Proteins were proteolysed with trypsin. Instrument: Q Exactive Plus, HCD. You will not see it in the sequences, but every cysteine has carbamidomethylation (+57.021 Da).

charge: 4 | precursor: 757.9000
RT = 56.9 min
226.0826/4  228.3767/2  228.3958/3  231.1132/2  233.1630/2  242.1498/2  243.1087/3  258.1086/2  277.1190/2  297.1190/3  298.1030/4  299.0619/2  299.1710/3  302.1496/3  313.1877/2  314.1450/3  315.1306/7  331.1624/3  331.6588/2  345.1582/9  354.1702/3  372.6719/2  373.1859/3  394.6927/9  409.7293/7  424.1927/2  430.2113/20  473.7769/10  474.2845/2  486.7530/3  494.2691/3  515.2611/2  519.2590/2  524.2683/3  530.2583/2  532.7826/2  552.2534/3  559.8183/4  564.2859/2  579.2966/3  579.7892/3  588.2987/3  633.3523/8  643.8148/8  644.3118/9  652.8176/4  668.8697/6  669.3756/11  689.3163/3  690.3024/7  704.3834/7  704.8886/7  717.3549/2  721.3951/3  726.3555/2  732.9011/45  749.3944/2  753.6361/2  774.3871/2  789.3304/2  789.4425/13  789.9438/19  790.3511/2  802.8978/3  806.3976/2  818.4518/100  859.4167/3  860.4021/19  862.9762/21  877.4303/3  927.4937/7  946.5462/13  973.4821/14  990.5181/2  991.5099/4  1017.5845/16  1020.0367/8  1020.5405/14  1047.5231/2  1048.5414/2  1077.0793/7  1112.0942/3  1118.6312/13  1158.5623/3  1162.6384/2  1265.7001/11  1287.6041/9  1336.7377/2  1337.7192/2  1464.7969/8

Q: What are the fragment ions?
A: 226.0826: b2-NH3; 242.1498: ALG internal; 243.1087: b2; 258.1086: QE internal; 277.1190: EF internal; 297.1190: b3-NH3; 299.1710: LGQ internal; 313.1877: LGAA internal; 314.1450: b3; 315.1306: GQE internal; 345.1582: b6-H2O(2+); 394.6927: b7-H2O(2+); 409.7293: y8(2+); 424.1927: b4-H2O; 430.2113: b8-H2O(2+); 473.7769: y9(2+); 486.7530: b9-H2O(2+); 494.2691: y4; 515.2611: b10-H2O(2+); 524.2683: b10(2+); 552.2534: b5-H2O; 559.8183: y11(2+); 579.2966: b11-H2O(2+); 579.7892: b11-NH3(2+); 588.2987: b11(2+); 633.3523: y12(2+); 643.8148: b12-H2O(2+); 644.3118: b12-NH3(2+); 652.8176: b12(2+); 668.8697: y13(2+); 689.3163: b6-H2O; 690.3024: b6-NH3; 704.3834: y14(2+); 704.8886: y14(2+)+i; 717.3549: b13-H2O(2+); 721.3951: y7; 726.3555: b13(2+); 732.9011: y15(2+); 753.6361: p-NH3(4+); 774.3871: b14-NH3(2+); 789.4425: y16(2+); 789.9438: y16(2+)+i; 802.8978: b15-NH3(2+); 806.3976: b7; 818.4518: y8; 859.4167: b8-H2O; 860.4021: b8-NH3; 862.9762: y17(2+); 877.4303: b8; 927.4937: y18(2+); 946.5462: y9; 973.4821: b9-NH3; 990.5181: b9; 1017.5845: y10; 1020.0367: y20(2+); 1020.5405: y20(2+)+i; 1047.5231: b10; 1112.0942: y22(2+); 1118.6312: y11; 1158.5623: b11-NH3; 1265.7001: y12; 1287.6041: b12-NH3; 1336.7377: y13; 1464.7969: y15

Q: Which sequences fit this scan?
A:
- QNAQQHVALGQEFLGAAFTAKPGAVFTAR, 99%

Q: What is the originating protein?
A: Parvulin-like PPIase (CCNA_01971, A0A0H3C975), residues 538 to 566.

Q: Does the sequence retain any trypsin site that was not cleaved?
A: No, none.